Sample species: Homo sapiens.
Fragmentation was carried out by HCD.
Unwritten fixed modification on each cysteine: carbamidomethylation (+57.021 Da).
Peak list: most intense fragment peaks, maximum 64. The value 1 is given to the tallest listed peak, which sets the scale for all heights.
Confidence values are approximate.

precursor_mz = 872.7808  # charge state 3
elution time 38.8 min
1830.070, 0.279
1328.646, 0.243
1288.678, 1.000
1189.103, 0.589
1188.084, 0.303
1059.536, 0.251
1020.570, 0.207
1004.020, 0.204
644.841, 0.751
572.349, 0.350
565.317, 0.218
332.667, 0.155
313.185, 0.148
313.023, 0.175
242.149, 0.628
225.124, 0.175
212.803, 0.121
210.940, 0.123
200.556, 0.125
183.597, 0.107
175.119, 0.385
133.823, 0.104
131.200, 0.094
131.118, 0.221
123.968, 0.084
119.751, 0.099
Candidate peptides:
1. IQAGEIGEMKDGVPEGAQLQGPVHR (90%)
Formula: C111H182N34O37S; Calculated monoisotopic mass: 2615.3126 Da; Mass error: +3.1 ppm; Backbone bonds with an ion: 6 of 24; Precursor neutral mass: 2615.321 Da
Peak annotations: {"y1": 175.119, "b2-NH3": 225.124, "b2": 242.149, "b3": 313.185, "y5": 565.317, "y12(2+)": 644.841, "y20(2+)": 1059.536, "y23(2+)": 1188.084, "y12": 1288.678, "b13": 1328.646}